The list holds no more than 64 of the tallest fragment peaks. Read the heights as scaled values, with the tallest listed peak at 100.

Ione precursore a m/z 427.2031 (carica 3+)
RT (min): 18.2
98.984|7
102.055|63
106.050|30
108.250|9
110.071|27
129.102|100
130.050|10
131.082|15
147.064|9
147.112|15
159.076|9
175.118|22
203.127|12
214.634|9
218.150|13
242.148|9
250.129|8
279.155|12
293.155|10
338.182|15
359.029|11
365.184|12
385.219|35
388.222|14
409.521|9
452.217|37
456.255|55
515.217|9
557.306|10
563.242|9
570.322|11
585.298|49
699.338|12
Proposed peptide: LRDAENESM(ox)AK
Conf.: almost certain, 99%
Chemical formula: C50H86N16O21S
Theoretical neutral mass: 1278.5874 Da
Cleavages seen: 8 of 10
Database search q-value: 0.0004
Protein match: Formin-like protein 1 (FMNL1, O95466)
Residues: 415-425
Taxon: Homo sapiens
Neutral mass: 1278.587 Da
Assignments: {"102.055": "immonium E", "129.102": "y1-H2O", "147.112": "y1", "218.150": "y2", "293.155": "b5 2+", "365.184": "y3", "385.219": "b3", "452.217": "y4", "456.255": "b4", "557.306": "a5", "563.242": "y5-H2O", "585.298": "b5", "699.338": "b6"}

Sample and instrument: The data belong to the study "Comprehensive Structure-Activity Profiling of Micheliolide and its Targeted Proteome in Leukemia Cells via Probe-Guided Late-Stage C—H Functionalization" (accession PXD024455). The sample was sourced from Homo sapiens. Sample details: strain: M9-ENL1; material: cell lysate; extract: neutravidin pull-down with biotinylated micheliolide probe. Proteins were digested with trypsin. The instrument in this experiment was Q Exactive Plus; ions were fragmented by HCD.